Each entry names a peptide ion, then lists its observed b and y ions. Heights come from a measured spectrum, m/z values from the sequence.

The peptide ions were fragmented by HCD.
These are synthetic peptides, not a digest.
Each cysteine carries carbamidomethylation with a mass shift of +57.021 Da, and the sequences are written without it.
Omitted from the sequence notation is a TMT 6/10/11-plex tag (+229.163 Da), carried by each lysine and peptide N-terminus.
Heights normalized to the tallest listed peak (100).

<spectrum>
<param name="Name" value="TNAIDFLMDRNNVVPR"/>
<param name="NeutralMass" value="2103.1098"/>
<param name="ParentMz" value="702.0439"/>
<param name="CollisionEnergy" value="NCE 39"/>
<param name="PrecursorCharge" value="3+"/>
<mz>175.119 272.172 331.218 371.240 427.751 445.261 470.309 485.265 516.298 550.785 584.352 607.327 629.382 680.861 698.394 703.869 738.375 744.409 760.890 794.917 817.912 830.435 867.446 887.457 891.477 916.980 965.506 1004.561 1135.602 1250.629</mz>
<rel_int>46 67 18 23 100 18 9 4 37 4 9 3 13 95 16 5 5 71 5 3 29 4 18 8 17 10 6 7 2 3</rel_int>
<assignment>"y1" "y2" "b1" "y3" "y7 2+" "b2" "y4" "y8 2+" "b3" "y9 2+" "y5" "y10 2+" "b4" "y11 2+" "y6" "b10 2+" "y12 2+" "b5" "b11 2+" "y13 2+" "b12 2+" "y14 2+" "b13 2+" "y15 2+" "b6" "b14 2+" "b15 2+" "b7" "b8" "b9"</assignment>
</spectrum>

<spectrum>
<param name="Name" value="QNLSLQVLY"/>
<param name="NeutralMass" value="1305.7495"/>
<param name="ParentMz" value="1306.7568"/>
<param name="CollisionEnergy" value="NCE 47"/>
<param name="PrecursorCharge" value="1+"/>
<mz>358.229 472.272 585.356 672.388 785.472 913.530</mz>
<rel_int>87 100 35 30 4 1</rel_int>
<assignment>"b1" "b2" "b3" "b4" "b5" "b6"</assignment>
</spectrum>

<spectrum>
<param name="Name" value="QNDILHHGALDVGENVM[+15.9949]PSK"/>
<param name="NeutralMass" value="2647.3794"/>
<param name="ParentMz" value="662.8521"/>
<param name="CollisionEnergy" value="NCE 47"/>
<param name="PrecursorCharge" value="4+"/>
<mz>280.684 358.229 376.276 463.308 472.272 475.766 481.923 544.296 560.361 572.807 587.299 608.325 664.867 700.383 707.396 722.381 771.915 800.426 813.467 864.947 950.526</mz>
<rel_int>10 11 50 44 6 14 3 13 100 36 89 27 7 41 3 38 2 3 51 2 27</rel_int>
<assignment>"y3 2+" "b1" "y1" "y2" "b2" "b6 2+" "b11 3+" "b7 2+" "y3" "b8 2+" "b3" "b9 2+" "b10 2+" "b4" "y4" "b11 2+" "b12 2+" "b13 2+" "b5" "b14 2+" "b6"</assignment>
</spectrum>

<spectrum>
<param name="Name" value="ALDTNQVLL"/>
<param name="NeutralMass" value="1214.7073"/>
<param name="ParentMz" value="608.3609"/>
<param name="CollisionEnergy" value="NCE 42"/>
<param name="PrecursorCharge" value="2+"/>
<mz>132.102 245.186 301.207 414.291 529.318 630.366 744.409 872.468 971.536</mz>
<rel_int>3 13 19 34 100 47 54 46 3</rel_int>
<assignment>"y1" "y2" "b1" "b2" "b3" "b4" "b5" "b6" "b7"</assignment>
</spectrum>